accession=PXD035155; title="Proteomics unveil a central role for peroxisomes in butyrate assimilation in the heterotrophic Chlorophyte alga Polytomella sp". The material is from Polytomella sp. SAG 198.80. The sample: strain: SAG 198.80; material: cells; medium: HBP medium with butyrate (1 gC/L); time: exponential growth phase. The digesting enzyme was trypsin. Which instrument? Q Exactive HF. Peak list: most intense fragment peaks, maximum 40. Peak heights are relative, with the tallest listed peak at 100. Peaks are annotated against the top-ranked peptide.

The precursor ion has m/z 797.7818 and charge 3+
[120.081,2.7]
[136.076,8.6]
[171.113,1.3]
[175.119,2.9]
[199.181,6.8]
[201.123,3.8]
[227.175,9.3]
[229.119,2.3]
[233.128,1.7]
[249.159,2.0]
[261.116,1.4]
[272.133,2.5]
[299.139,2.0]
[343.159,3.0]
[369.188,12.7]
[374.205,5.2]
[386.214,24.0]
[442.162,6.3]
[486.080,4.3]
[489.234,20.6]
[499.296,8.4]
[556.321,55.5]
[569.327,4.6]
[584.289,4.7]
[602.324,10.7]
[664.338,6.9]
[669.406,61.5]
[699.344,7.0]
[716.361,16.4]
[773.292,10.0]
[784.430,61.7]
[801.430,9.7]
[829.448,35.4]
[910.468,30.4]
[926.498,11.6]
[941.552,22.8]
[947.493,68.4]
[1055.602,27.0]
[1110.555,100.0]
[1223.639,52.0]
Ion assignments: 1110.56 -> y9 | 947.49 -> y8 | 784.43 -> y7 | 669.41 -> y6 | 556.32 -> y5 | 1223.64 -> y10 | 1055.60 -> b9 | 386.21 -> y3 | 489.23 -> PYLD internal | 716.36 -> PYLDLN internal | 369.19 -> y3-NH3 | 227.18 -> b2 | 136.08 -> immonium Y | 499.30 -> y4 | 199.18 -> a2 | 442.16 -> YYD internal | 374.21 -> LPY internal | 201.12 -> LD-CO internal | 343.16 -> DLN internal | 175.12 -> y1 | 272.13 -> y2-NH3 | 229.12 -> LD internal | 171.11 -> LG internal
Candidate: LILPYLDLNILYYDLGLPNR
Assignment confidence: 0.99
Elemental formula: C115H179N25O30
Calculated mass: 2390.3250 Da
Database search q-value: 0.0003
Measured neutral mass: 2390.324 Da
Residues whose order the peaks leave open: L3-N9, P18-N19